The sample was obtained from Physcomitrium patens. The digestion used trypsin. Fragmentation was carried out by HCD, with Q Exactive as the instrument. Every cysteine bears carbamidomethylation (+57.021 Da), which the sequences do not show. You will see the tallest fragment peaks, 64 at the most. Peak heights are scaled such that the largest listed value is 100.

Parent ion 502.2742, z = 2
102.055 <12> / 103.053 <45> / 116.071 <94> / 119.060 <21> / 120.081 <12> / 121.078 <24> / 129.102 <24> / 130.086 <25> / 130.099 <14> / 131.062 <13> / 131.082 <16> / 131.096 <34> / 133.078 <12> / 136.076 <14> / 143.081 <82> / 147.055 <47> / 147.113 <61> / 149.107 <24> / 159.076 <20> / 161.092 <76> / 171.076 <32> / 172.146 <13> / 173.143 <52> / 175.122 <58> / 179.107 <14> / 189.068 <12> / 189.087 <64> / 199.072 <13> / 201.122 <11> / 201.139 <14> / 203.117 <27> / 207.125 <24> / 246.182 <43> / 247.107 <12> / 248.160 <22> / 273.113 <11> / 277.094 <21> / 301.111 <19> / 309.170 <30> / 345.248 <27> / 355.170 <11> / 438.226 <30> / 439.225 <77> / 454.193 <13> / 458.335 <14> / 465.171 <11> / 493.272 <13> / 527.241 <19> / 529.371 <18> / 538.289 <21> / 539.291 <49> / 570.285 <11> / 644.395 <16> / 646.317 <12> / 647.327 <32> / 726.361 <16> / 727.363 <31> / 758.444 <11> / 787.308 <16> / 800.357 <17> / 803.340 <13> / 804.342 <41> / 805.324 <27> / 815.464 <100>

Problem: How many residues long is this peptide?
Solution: 10 residues in total.

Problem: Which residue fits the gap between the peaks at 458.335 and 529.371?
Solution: The peaks are 71.036 apart, matching alanine (A) with residue mass 71.037.

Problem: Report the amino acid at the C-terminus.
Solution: Lysine (K).

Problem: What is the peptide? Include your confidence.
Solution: {"STGNDALVVK": "99%"}

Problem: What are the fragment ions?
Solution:
* 147.113 = y1
* 246.182 = y2
* 345.248 = y3
* 458.335 = y4
* 529.371 = y5
* 644.395 = y6
* 758.444 = y7
* 815.464 = y8
* 189.087 = b2
* 129.102 = y1-H2O
* 130.086 = y1-NH3
* 171.076 = b2-H2O
* 161.092 = a2
* 493.272 = precursor-H2O 2+